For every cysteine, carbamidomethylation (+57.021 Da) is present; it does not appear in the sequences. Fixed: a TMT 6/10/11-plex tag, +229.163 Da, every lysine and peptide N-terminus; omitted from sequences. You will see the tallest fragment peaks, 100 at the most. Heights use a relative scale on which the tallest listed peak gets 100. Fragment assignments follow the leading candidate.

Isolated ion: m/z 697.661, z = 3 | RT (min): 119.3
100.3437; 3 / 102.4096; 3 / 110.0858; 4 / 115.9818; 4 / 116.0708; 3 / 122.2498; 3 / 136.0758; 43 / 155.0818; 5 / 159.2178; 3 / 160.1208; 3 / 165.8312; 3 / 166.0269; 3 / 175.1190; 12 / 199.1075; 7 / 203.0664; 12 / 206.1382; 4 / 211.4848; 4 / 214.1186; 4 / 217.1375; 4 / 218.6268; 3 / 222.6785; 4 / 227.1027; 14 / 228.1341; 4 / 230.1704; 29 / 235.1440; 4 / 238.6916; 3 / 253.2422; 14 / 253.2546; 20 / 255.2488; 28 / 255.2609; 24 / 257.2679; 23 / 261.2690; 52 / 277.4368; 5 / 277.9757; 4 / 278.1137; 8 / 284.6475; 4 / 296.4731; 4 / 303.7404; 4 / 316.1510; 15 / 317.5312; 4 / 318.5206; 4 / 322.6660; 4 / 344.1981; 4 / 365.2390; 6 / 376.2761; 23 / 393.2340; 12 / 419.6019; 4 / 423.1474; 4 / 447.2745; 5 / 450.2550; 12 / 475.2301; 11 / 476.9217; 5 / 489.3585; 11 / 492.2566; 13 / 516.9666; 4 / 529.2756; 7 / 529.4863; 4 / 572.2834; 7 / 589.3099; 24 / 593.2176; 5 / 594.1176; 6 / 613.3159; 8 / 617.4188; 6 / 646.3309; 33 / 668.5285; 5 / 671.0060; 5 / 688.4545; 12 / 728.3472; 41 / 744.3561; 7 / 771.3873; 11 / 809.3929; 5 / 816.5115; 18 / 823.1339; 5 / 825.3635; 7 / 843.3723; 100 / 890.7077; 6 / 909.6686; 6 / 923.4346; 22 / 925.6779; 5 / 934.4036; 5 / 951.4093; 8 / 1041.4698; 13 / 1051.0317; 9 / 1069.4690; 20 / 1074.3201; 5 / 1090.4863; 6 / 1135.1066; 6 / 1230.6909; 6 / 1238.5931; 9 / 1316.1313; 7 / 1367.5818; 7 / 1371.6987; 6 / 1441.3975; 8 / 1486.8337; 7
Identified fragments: y1 +R = 175.1190 | y4 +PGY = 492.2566 | y5 +P = 589.3099 | y6 +G = 646.3309 | y7 +Y = 809.3929 | y8 +N = 923.4346 | b1 +Y = 393.2340 | b2 +G = 450.2550 | b3 +Y = 613.3159 | b4 +D = 728.3472 | b5 +D = 843.3723 | b7 +PE = 1069.4690 | y4-NH3 = 475.2301 | y5-NH3 = 572.2834 | b5-H2O = 825.3635 | a1 = 365.2390 | a7 = 1041.4698 | Imm-Y = 136.0758 | tag ion = 230.1704
Top hit: YGYDDPEVNYGPPGYR (confidence 0.99)
Monoisotopic mass: 2089.9584 Da
Intensity explained: 42%
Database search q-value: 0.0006
Source protein: Uncharacterized protein (MGAL_10B048180, A0A8B6CWA6)
Residues: 11-26
Measured neutral mass: 2089.961 Da
Order not shown by the fragments: P6-E7, P13-Y15

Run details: The sample was prepared from Mytilus galloprovincialis. Experimental condition: material: oocytes; multiplexed conditions: seawater control, DMSO 1.5 M, ethylene glycol 1.5 M, each cryoprotectant with flash freezing or monitored slow freezing; fraction: 2. For digestion, trypsin was used. Instrument: LTQ Orbitrap Elite.